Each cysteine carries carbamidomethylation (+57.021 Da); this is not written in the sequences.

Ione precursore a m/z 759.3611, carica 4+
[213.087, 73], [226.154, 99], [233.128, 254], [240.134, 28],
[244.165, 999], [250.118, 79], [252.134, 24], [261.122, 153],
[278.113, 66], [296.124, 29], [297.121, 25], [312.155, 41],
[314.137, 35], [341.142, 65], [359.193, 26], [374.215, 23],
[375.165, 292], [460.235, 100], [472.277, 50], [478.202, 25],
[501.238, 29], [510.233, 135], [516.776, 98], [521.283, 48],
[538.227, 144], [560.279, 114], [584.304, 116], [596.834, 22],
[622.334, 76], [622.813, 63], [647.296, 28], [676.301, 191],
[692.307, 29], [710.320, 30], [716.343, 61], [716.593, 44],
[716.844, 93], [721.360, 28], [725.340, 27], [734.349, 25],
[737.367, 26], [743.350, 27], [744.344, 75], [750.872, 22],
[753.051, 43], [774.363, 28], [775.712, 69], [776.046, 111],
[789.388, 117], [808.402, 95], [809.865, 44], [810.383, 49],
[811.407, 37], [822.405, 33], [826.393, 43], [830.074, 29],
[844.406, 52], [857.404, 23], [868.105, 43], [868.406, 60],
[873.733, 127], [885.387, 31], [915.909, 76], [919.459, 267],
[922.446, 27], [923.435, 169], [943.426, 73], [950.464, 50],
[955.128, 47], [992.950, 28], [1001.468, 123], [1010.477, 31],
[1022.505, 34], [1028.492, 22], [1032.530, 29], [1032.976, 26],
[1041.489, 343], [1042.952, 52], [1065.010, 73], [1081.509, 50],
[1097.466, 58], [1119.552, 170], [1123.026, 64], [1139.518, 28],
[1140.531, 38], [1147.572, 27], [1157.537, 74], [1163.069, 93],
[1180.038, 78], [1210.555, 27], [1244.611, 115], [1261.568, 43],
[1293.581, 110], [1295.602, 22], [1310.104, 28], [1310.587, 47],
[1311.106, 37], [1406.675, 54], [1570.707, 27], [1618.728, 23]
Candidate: ATPYNYPVPVRDDGNMPDIPTHPQDPK (very high, 99%)
Modified residues: none
Calculated monoisotopic mass: 3033.4291 Da
Precursor error: -4.5 ppm
Share of listed intensity explained: 46%
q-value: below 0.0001
Taxon: Cricetulus griseus
Measured neutral mass: 3033.415 Da
Residues the ladder does not order: A1-T2, Y4-N5, P9-M16, P23-Q24, P26-K27
Fragment assignments: y_2-H2O at 226.154, y_2 at 244.165, b_3-H2O at 252.134, PQD internal at 341.142, y_3 at 359.193, PYN internal at 375.165, y_8++ at 460.235, HPQD internal at 478.202, y_9++ at 516.776, PYNY internal at 538.227, y_5 at 584.304, y_11++ at 622.813, PTHPQD internal at 676.301, b_6-H2O at 692.307, b_6 at 710.320, y_25++++ at 716.343, y_25++++ isotope at 716.593, y_25++++ 2nd isotope at 716.844, y_6 at 721.360, PYNYPV internal at 734.349, y_20+++ at 743.350, y_21+++ at 775.712, y_21+++ isotope at 776.046, y_7 at 822.405, y_22+++ at 830.074, y_8 at 919.459, y_24+++ at 922.446, b_18-H2O++ at 992.950, y_9 at 1032.530, y_19++ at 1065.010, y_10 at 1147.572, b_21++ at 1157.537, y_21++ at 1163.069, y_11 at 1244.611

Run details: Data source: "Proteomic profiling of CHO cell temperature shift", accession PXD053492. The sample was sourced from Cricetulus griseus. Conditions of this sample: strain: CHO-K1 (monoclonal antibody producing); material: cells; medium: SFM-II; treatment: temperature shift to 31 °C. Proteins were subjected to digestion with trypsin. MS instrument: Orbitrap Eclipse | fragmentation: HCD.